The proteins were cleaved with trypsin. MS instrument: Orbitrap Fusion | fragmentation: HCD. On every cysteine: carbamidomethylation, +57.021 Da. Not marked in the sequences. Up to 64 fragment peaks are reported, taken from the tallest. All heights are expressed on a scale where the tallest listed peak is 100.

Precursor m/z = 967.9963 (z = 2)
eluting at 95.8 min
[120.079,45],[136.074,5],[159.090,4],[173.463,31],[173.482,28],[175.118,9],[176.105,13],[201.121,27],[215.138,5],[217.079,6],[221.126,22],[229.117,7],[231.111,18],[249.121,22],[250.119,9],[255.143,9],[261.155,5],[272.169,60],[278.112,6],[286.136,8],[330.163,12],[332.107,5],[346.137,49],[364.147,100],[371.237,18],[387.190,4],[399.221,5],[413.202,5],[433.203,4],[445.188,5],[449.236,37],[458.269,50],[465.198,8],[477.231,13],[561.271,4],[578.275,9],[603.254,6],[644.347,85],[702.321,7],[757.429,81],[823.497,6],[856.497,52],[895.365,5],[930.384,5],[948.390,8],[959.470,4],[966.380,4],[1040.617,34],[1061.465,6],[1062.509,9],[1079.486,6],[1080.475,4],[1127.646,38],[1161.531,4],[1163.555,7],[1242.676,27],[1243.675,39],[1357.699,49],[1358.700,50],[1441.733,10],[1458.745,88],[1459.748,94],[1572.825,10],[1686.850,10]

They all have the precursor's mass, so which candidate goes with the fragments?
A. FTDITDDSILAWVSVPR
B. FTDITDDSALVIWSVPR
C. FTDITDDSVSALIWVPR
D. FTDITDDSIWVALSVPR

B
Matched b and y ions per candidate: 15 for A, 19 for B, 14 for C and 15 for D.

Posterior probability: 0.99
Interpreted peaks:
| m/z | ion |
|---|---|
| 120.079 | immonium F |
| 159.090 | immonium W |
| 175.118 | y1 |
| 201.121 | int. DI-CO |
| 215.138 | int. IT |
| 217.079 | int. TD |
| 221.126 | a2 |
| 229.117 | int. DI |
| 231.111 | b2-H2O |
| 249.121 | b2 |
| 255.143 | y2-NH3 |
| 272.169 | y2 |
| 330.163 | int. TDI |
| 332.107 | int. TDD |
| 346.137 | b3-H2O |
| 364.147 | b3 |
| 371.237 | y3 |
| 445.188 | int. DITD |
| 449.236 | a4 |
| 458.269 | y4 |
| 477.231 | b4 |
| 578.275 | b5 |
| 644.347 | y5 |
| 757.429 | y6 |
| 856.497 | y7 |
| 895.365 | b8 |
| 948.390 | b9-H2O |
| 959.470 | precursor-NH3++ |
| 1040.617 | y9 |
| 1061.465 | b10-H2O |
| 1079.486 | b10 |
| 1127.646 | y10 |
| 1242.676 | y11 |
| 1243.675 | y11 M+1 |
| 1357.699 | y12 |
| 1358.700 | y12 M+1 |
| 1441.733 | y13-NH3 |
| 1458.745 | y13 |
| 1459.748 | y13 M+1 |
| 1686.850 | y15 |